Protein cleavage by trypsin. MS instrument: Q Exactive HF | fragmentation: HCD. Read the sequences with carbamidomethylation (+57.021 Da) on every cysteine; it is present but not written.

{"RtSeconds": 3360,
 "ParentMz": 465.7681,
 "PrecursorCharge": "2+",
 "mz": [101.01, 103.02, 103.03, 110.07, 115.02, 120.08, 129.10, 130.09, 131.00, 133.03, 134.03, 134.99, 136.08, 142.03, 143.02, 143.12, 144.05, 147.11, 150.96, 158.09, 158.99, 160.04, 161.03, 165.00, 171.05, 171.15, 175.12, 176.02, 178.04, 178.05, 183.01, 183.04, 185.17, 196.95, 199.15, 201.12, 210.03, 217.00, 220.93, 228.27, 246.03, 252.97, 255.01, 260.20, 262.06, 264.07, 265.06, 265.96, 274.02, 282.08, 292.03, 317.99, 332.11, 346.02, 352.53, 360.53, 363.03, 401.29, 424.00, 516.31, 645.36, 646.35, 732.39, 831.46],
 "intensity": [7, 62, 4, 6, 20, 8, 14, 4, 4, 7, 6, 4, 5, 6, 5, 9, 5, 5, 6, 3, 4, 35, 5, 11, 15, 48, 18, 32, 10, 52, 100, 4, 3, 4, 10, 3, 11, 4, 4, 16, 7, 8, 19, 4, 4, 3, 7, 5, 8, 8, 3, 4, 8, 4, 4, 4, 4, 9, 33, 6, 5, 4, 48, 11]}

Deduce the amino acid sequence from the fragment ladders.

The precursor appears at m/z 465.7681 with charge 2+; its neutral mass is 929.522 Da.

Reading the y ions from the C-terminus, with water plus a proton (19.018) as the start:
y1 175.12: +156.10 = R
y3 401.29: +226.17 = a gap consistent with L/I + L/I
y4 516.31: +115.02 = D
y5 645.36: +129.05 = E
y6 732.39: +87.03 = S
y7 831.46: +99.07 = V
Difference between MH+ and the last y ion: 99.07 = V

That gives VVSED(226.17 Da)R; these steps do not settle the rest.

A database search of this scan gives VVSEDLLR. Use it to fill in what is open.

LL weighs 226.168, for the gap of 226.17.
Total: 929.518 Da calculated, 929.522 Da from the precursor.

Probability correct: 99%
Fragment matches:
158.09 y1-NH3
171.15 a2
175.12 y1
199.15 b2
401.29 y3
516.31 y4
645.36 y5
732.39 y6
831.46 y7